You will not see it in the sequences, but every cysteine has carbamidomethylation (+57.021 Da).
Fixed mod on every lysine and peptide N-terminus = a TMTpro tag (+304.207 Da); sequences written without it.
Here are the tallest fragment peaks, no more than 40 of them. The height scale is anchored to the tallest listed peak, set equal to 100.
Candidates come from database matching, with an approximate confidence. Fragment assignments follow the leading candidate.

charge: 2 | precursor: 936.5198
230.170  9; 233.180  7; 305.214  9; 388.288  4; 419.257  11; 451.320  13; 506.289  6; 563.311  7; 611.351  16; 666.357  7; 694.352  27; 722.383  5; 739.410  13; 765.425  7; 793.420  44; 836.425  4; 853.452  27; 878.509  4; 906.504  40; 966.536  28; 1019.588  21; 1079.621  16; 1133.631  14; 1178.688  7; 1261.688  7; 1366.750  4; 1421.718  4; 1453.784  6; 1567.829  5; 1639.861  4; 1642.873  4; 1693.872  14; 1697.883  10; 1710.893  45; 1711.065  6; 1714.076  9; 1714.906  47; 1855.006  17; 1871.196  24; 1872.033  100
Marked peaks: {"451.32": "y1 +K", "611.35": "y2 +C", "739.41": "y3 +Q", "853.45": "y4 +N", "966.54": "y5 +L", "1079.62": "y6 +I", "1178.69": "y7 +V", "1366.75": "y9 +GM", "1453.78": "y10 +S", "419.26": "b1 +N", "506.29": "b2 +S", "563.31": "b3 +G", "694.35": "b4 +M", "793.42": "b5 +V", "906.50": "b6 +I", "1019.59": "b7 +L", "1133.63": "b8 +N", "1261.69": "b9 +Q", "1421.72": "b10 +C", "722.38": "y3-NH3", "836.43": "y4-NH3", "666.36": "a4", "765.43": "a5", "878.51": "a6", "1872.03": "precursor", "305.21": "tag ion"}
Peptide matches:
1) NSGMVILNQCK [0.99]
Mods: only the fixed ones
Elemental formula: C67[13C]14H140N18[15N]4O23S2
Calculated mass: 1871.0254 Da
Mass error: -0.2 ppm
Explained intensity: 69%
Backbone bonds with an ion: 10 of 10
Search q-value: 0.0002
Source protein: Copine 4 (Cpne4, A0ABK0LVU1)
Position in protein: 297-307
Protein's organism: Rattus norvegicus

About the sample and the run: Sample source (organism): Rattus norvegicus. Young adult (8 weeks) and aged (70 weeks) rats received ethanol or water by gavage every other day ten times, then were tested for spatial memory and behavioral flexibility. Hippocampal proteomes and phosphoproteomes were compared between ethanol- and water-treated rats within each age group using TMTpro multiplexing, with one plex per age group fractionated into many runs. Experimental condition: material: hippocampus; time: aged (70 weeks old at start); tmt mix: ethanol gavage and water gavage rats; fraction: 12. Peptides were produced with trypsin as the protease. Recorded on Q Exactive HF.